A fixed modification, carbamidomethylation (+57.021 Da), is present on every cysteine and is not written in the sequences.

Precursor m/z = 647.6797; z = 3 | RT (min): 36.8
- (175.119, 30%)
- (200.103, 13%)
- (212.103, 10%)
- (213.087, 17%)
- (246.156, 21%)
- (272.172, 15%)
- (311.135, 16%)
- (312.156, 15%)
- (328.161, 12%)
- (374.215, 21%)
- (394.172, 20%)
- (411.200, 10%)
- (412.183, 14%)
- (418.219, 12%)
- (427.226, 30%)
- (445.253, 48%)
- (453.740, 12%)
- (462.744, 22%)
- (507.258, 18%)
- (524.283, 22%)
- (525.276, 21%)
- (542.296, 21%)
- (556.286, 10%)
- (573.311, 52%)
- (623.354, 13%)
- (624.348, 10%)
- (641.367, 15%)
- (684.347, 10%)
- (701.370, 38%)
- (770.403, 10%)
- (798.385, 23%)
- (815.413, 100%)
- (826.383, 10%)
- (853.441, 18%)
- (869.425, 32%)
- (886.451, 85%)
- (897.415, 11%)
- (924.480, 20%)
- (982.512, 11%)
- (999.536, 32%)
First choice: QAQTIVETALANQQAQAR (confident, 99%)
Modifications: none
Elemental formula: C80H137N27O29
Calculated mass: 1940.0076 Da
Mass error: +5.0 ppm
Share of listed intensity explained: 76%
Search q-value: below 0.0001
Measured neutral mass: 1940.017 Da
Residues the ladder does not order: Q1-A2, T4-I5, T8-A9
Marked peaks:
175.119	y1
200.103	b2
246.156	y2
311.135	b3-17
328.161	b3
374.215	y3
411.200	b4-18
412.183	b4-17
445.253	y4
524.283	b5-18
542.296	b5
556.286	y5-17
573.311	y5
623.354	b6-18
641.367	b6
684.347	y6-17
701.370	y6
770.403	b7
798.385	y7-17
815.413	y7
853.441	b8-18
869.425	y8-17
886.451	y8
924.480	b9-18
982.512	y9-17
999.536	y9

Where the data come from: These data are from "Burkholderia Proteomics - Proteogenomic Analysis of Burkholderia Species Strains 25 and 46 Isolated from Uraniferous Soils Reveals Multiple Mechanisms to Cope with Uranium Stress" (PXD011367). Organism: Burkholderia sp. H5.7(2011). The proteins had been digested by trypsin. These spectra were measured on Q Exactive.